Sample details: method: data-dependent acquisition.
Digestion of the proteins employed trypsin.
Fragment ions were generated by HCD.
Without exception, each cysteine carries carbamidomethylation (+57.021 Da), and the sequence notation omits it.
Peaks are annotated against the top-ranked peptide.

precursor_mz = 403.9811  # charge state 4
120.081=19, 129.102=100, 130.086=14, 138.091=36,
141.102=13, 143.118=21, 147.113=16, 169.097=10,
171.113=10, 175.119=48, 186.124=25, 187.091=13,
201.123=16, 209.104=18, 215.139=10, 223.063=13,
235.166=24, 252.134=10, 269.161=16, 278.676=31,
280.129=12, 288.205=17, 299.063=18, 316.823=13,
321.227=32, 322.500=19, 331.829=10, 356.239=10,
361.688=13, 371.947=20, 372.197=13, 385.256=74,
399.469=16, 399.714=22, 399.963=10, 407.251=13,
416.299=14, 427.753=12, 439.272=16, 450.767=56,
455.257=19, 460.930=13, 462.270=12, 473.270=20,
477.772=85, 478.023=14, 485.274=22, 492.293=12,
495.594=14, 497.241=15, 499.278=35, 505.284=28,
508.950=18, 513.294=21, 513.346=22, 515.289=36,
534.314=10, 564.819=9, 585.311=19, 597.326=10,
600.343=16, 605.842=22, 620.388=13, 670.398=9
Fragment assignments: none made
ID: unidentified
Measured neutral mass: 1611.895 Da